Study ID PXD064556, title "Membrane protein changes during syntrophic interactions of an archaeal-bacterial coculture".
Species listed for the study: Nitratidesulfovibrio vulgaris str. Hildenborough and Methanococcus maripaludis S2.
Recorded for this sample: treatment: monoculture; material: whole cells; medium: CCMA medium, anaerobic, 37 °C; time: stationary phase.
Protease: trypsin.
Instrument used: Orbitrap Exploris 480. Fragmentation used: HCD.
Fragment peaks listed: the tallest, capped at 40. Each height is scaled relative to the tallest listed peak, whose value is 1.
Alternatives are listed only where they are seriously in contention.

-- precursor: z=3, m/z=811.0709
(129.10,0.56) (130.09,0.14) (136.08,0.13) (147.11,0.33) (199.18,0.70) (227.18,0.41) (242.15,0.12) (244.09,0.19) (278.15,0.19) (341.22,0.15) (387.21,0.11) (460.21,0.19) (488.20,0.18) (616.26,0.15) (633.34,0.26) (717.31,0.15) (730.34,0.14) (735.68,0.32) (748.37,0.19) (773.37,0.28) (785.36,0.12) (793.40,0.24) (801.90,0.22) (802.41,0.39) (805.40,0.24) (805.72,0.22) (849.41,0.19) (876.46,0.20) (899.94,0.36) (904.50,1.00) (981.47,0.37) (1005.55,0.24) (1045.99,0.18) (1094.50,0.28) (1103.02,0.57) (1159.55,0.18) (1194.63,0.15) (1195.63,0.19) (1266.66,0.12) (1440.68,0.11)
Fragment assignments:
147.11	y1
278.15	y2
633.34	y5
748.37	y6
876.46	y7
1440.68	y12
785.36	y13^2
849.41	y14^2
981.47	y16^2
1045.99	y17^2
1103.02	y18^2
735.68	y18^3
1159.55	y19^2
773.37	y19^3
227.18	b2
341.22	b3
899.94	b15^2
129.10	y1-H2O
130.09	y1-NH3
1094.50	y18-NH3^2
199.18	a2
805.40	prec-NH3^3
242.15	int QL
244.09	int NE
136.08	Imm-Y
Peptide call: ILNEYTKESENSFKDNQLMK
Match confidence: very strong
Modifications: none | Chemical formula: C105H167N27O37S | Calculated monoisotopic mass: 2430.1737 Da | Precursor mass error: +7.1 ppm | From protein: Putative lmo0304 (MMP0759, Q6LZ70) | Protein positions: 12-31 | Order taken from the database: Y5-T6, S9-F13, N16-L18